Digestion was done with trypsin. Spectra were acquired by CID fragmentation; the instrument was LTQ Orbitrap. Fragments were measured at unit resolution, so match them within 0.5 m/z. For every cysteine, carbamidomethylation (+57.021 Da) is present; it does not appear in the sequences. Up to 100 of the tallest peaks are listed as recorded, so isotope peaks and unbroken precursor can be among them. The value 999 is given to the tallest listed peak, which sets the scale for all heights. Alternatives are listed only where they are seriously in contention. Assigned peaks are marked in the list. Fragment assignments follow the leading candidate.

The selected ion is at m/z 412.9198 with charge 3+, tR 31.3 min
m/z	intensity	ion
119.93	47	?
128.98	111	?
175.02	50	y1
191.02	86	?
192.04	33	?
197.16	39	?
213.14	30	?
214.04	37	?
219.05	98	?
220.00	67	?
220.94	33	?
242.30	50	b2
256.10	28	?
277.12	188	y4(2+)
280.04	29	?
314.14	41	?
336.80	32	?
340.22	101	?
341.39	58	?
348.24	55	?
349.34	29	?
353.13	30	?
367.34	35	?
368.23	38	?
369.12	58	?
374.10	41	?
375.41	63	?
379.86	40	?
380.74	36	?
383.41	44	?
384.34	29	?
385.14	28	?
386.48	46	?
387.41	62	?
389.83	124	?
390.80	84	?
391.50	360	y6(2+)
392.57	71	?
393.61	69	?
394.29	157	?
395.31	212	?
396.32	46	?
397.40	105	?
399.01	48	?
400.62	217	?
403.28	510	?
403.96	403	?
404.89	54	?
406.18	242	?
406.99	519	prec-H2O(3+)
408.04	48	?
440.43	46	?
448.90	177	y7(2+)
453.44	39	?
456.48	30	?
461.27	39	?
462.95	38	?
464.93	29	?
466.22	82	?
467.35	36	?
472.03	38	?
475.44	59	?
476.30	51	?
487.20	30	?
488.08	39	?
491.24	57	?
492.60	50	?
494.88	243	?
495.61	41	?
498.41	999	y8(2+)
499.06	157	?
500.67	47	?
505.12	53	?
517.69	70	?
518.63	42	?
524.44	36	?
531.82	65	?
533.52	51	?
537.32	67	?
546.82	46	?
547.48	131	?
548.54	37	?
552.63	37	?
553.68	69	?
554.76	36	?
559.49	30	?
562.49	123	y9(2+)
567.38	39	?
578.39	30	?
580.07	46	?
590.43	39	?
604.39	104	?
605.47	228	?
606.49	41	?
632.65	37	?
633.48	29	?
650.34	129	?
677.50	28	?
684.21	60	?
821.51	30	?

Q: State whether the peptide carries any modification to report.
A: No, there is none to report.

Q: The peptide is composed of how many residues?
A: 10 residues in total.

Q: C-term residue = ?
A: R, arginine.

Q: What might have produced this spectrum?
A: IKVDVELHKR (prob. 99%)

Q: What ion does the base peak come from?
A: The ion observed at m/z 498.41 is y8(2+). It represents the last 8 residues (VDVELHKR), charge 2+.

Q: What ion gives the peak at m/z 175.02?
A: m/z 175.02 is identified as y1, representing the last residue (R), charge 1+.

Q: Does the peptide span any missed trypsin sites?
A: 2 missed, following K2 and K9.